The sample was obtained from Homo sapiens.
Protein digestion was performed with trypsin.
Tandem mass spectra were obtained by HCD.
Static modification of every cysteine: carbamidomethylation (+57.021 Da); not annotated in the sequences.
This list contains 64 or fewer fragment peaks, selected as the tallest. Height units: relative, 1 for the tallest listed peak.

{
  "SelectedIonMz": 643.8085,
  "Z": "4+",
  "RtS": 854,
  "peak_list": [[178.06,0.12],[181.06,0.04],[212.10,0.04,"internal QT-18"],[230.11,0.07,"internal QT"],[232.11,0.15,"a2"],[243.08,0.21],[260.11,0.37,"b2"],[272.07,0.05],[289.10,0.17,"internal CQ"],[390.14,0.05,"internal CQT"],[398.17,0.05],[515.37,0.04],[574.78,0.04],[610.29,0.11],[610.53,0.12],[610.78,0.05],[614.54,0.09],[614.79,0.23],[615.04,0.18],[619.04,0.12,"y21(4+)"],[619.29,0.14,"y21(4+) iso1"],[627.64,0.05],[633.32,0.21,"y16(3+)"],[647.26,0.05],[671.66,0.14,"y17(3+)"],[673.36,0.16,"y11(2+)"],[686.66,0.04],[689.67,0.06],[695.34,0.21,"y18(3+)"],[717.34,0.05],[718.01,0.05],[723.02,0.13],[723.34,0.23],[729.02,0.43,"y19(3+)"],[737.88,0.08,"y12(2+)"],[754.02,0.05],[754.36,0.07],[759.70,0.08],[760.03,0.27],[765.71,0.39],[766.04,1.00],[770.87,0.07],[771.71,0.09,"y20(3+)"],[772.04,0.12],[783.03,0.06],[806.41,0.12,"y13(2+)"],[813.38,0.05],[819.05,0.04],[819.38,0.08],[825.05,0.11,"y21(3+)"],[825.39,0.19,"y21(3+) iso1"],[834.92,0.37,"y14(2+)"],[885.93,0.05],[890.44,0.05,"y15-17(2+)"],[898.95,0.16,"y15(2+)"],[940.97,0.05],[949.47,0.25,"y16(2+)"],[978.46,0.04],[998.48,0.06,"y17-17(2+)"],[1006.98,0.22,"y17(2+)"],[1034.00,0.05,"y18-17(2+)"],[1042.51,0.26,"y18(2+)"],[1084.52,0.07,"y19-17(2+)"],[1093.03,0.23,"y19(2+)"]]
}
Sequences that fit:
#1 VCQTADTQGHEHQTTRRSFNAK (99%)
Modified residues: only the fixed ones; Precursor error: +2.0 ppm; From protein: Zinc finger protein Rlf (RLF, Q13129); Species: Homo sapiens; Measured neutral mass: 2571.205 Da; Residues the ladder does not order: H12-K22